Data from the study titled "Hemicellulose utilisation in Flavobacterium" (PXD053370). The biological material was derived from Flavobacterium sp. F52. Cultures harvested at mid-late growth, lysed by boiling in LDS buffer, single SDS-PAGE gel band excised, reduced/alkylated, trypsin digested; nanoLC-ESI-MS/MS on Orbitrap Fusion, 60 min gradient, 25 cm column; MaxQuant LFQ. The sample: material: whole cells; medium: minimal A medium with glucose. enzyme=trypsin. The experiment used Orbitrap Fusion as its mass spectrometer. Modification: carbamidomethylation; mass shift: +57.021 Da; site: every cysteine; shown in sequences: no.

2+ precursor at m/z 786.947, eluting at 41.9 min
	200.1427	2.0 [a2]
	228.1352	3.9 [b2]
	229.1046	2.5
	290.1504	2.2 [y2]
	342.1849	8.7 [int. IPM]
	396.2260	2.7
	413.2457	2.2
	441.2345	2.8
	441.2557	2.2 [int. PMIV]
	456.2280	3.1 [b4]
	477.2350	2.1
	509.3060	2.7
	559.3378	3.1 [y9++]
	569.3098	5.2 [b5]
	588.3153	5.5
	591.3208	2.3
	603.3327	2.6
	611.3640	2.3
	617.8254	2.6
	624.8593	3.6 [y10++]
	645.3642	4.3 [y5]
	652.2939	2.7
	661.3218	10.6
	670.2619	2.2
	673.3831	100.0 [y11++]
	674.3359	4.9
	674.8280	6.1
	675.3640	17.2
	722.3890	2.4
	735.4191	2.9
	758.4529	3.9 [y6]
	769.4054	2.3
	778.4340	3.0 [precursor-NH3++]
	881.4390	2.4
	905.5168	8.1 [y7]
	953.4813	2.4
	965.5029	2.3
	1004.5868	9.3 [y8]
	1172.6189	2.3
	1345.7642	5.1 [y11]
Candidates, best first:
  NIPMIVFINKLDR 0.99
Mods: none
Monoisotopic mass: 1571.8858 Da
Cleavages seen: 8 of 12
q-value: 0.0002
Precursor neutral mass: 1571.879 Da
Residues the ladder does not order: N1-I2, N9-L11, D12-R13